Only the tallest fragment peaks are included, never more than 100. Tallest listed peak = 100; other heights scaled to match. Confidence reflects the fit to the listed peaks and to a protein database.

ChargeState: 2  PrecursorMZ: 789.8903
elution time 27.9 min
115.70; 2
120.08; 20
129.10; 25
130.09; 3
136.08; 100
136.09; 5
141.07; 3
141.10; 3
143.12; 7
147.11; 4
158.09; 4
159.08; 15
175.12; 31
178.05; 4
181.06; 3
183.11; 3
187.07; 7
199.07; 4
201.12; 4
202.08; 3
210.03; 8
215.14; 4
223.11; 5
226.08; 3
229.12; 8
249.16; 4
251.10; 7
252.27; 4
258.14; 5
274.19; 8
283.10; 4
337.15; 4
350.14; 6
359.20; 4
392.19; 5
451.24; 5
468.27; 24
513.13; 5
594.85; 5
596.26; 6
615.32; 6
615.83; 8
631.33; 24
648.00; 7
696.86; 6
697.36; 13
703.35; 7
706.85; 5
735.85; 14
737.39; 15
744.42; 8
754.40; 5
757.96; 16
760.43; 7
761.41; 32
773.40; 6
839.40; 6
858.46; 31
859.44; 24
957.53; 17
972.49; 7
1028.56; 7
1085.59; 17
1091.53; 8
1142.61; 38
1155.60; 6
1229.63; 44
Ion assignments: y1+ +R 175.12; y2+ +V 274.19; y3+ +H[Carbamidomethyl] 468.27; y4+ +Y 631.33; y5+ +L 744.42; y6+ +N 858.46; y7+ +V 957.53; y8+ +A 1028.56; y9+ +G 1085.59; y10+ +G 1142.61; y11+ +S 1229.63; y11++ 615.32; y12++ +Y 696.86; b2+ +DA 187.07; b3+ +Y 350.14; y1-NH3+ 158.09; y3-NH3+ 451.24; a2+ 159.08; int SGG 202.08; int YS-CO 223.11; int YS 251.10; imm Y 136.08
Proposed peptides:
* DAYSGGAVNLYH[Carbamidomethyl]VR, 90%
Mods: carbamidomethylation on H12
Chemical formula: C69H103N21O22
Calculated mass: 1577.7587 Da
Error: +4.7 ppm
Intensity explained: 55%
Measured neutral mass: 1577.766 Da

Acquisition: Organism of origin: Homo sapiens. Paclitaxel-arrested 293T cells lysed, anti-FLAG immunoprecipitation, SDS-PAGE, in-gel tryptic digestion; nano-LC C18 120 min gradient, Q Exactive HF-X DDA, ion trap CID MS/MS; Sequest HT/Proteome Discoverer and SAINT scoring. Sample conditions: strain: HEK293T; material: cells; treatment: paclitaxel (mitotic arrest); time: mitosis; medium: DMEM with 10% fetal bovine serum; extract: anti-FLAG immunoprecipitation, in-gel digest. Digestion: trypsin. Fragmentation type: HCD.